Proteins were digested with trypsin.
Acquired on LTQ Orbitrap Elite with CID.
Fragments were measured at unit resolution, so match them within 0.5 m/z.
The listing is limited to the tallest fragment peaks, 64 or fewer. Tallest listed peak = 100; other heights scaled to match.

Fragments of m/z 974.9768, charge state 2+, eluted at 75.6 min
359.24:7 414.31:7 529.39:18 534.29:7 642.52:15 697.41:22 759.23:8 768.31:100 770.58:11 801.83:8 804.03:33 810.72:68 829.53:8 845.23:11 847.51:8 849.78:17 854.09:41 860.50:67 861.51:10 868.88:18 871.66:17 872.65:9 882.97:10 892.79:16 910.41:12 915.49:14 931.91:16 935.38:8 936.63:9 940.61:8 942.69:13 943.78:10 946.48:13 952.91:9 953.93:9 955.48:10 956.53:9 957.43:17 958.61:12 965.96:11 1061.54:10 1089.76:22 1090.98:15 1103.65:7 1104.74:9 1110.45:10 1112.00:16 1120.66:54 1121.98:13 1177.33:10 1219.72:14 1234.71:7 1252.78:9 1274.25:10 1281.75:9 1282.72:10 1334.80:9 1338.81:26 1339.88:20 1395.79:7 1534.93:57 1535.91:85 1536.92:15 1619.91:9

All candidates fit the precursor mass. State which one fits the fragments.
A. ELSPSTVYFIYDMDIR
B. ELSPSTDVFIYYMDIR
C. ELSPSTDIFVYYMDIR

ELSPSTDVFIYYMDIR (B). The matched b and y ions number 6 for A, 13 for B and 11 for C.

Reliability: 99%
Identified fragments: 534.29 [y4]; 697.41 [y5]; 810.72 [y13(2+)]; 829.53 [b8]; 854.09 [y14(2+)]; 860.50 [y6]; 861.51 [y6 iso1]; 955.48 [y7-H2O]; 965.96 [parent-H2O(2+)]; 1089.76 [b10]; 1103.65 [y8-NH3]; 1120.66 [y8]; 1219.72 [y9]; 1234.71 [b11-H2O]; 1252.78 [b11]; 1334.80 [y10]; 1619.91 [y13]